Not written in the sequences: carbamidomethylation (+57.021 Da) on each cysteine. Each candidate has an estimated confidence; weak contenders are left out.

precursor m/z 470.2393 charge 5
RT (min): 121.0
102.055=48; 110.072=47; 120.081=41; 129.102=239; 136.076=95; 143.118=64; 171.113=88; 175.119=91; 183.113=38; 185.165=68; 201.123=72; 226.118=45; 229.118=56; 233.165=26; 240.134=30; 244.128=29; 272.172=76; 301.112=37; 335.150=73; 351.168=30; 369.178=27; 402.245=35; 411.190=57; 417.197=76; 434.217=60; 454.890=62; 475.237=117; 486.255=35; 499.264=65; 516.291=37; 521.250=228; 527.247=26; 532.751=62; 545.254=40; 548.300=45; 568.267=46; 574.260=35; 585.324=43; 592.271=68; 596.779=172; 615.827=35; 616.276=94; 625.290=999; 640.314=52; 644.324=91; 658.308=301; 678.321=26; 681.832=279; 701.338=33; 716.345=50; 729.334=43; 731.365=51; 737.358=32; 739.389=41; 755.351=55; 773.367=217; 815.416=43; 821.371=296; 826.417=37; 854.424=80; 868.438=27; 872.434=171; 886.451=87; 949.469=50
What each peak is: 175.119 [y1], 335.150 [y2], 434.217 [y3], 521.250 [y4], 658.308 [y5], 821.371 [y6], 411.190 [y6++], 949.469 [y7], 475.237 [y7++], 532.751 [y8++], 568.267 [y9++], 596.779 [y10++], 625.290 [y11++], 417.197 [y11+++], 681.832 [y12++], 454.890 [y12+++], 731.365 [y13++], 171.113 [b2], 886.451 [b8], 868.438 [b8-H2O], 143.118 [a2], 201.123 [int EV-CO], 229.118 [int EV], 244.128 [int DK], 301.112 [int GGAD], 486.255 [int EKEV], 102.055 [immonium E], 110.072 [immonium H], 136.076 [immonium Y]
Match: LGTEKEVEVIGGADKYHSVCR (0.99)
Mods: only the fixed ones
Error: -1.6 ppm
Share of listed intensity explained: 64%
Source protein: Thymidine kinase, cytosolic (TK1, P04183)
Residues the ladder does not order: L1-G2, T3-E8

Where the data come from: This sample is of Homo sapiens origin. The sample: material: cell line; strain: PEO1. Protease: trypsin. Fragmentation | HCD.